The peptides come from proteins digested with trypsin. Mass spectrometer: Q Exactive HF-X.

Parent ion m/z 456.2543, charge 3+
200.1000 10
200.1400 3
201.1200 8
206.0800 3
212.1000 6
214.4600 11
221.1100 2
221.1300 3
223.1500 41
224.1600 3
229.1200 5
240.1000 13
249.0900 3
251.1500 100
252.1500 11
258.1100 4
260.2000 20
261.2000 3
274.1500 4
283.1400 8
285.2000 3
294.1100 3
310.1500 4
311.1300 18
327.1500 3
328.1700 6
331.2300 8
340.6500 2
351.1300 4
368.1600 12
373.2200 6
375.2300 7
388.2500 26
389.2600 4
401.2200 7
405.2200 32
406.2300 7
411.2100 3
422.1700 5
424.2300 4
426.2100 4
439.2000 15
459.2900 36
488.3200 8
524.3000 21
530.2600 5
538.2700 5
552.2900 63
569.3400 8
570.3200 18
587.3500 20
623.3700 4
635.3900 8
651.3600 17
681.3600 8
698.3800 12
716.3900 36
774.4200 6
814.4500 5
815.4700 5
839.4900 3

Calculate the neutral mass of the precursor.
1365.741 Da, obtained as 3 × (m/z − 1.00728).

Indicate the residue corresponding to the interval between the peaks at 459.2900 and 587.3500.
The match is glutamine (Q): gap 128.0600, residue mass 128.0586.

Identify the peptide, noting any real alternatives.
HLPGFVEQAGALK
Confidence: confident
Also possible: nothing close

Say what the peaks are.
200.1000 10 internal-QA
200.1400 3 n/a
201.1200 8 n/a
206.0800 3 n/a
212.1000 6 n/a
214.4600 11 n/a
221.1100 2 n/a
221.1300 3 n/a
223.1500 41 a2
224.1600 3 n/a
229.1200 5 n/a
240.1000 13 n/a
249.0900 3 n/a
251.1500 100 b2
252.1500 11 n/a
258.1100 4 n/a
260.2000 20 y2
261.2000 3 n/a
274.1500 4 n/a
283.1400 8 n/a
285.2000 3 n/a
294.1100 3 n/a
310.1500 4 n/a
311.1300 18 n/a
327.1500 3 n/a
328.1700 6 n/a
331.2300 8 y3
340.6500 2 n/a
351.1300 4 n/a
368.1600 12 n/a
373.2200 6 n/a
375.2300 7 n/a
388.2500 26 y4
389.2600 4 n/a
401.2200 7 n/a
405.2200 32 b4
406.2300 7 n/a
411.2100 3 n/a
422.1700 5 n/a
424.2300 4 n/a
426.2100 4 n/a
439.2000 15 n/a
459.2900 36 y5
488.3200 8 n/a
524.3000 21 n/a
530.2600 5 internal-PGFVE
538.2700 5 n/a
552.2900 63 b5
569.3400 8 n/a
570.3200 18 y6-NH3
587.3500 20 y6
623.3700 4 n/a
635.3900 8 n/a
651.3600 17 b6
681.3600 8 n/a
698.3800 12 y7-H2O
716.3900 36 y7
774.4200 6 n/a
814.4500 5 n/a
815.4700 5 y8
839.4900 3 n/a

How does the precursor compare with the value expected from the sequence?
With a calculated m/z of 456.2541, the error comes to +0.4 ppm.